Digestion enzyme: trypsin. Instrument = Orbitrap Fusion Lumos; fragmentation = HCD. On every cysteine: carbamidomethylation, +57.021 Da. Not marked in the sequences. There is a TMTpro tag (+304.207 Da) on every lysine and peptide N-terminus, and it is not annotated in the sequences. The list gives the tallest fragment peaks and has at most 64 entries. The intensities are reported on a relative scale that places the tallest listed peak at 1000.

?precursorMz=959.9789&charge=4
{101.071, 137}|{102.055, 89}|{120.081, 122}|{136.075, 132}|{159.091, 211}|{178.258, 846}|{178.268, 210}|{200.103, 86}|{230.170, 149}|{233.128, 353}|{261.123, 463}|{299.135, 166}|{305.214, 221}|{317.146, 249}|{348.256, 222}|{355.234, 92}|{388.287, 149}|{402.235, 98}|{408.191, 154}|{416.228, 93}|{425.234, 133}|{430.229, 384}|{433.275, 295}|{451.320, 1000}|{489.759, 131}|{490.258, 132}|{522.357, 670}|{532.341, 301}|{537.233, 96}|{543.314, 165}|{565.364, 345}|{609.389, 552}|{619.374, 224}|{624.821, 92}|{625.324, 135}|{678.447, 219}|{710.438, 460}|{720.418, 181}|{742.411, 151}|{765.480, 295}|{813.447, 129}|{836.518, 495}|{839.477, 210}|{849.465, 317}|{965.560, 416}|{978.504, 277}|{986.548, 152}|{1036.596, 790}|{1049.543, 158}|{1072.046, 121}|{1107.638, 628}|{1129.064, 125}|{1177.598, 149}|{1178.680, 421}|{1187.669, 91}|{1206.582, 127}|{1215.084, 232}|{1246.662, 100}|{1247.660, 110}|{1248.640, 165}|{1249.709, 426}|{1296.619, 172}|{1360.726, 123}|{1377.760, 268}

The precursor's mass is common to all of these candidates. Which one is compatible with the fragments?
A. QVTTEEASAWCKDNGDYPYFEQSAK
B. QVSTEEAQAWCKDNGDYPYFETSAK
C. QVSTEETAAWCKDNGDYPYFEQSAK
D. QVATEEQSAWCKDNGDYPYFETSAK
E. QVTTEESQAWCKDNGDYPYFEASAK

Option B: QVSTEEAQAWCKDNGDYPYFETSAK.

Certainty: very high, 99%
Identified fragments:
451.32: y1
522.36: y2
609.39: y3
710.44: y4
849.47: b5
532.34: b2
433.28: b1
978.50: b6
619.37: b3
305.21: whole tag
159.09: immonium W
839.48: y5
720.42: b4
1248.64: b9
1049.54: b7
408.19: int(PYF)
986.55: y6
1177.60: b8
101.07: immonium Q
136.08: immonium Y
120.08: immonium F
1247.66: y8 iso1
1246.66: y8
537.23: int(PYFE)
102.06: immonium E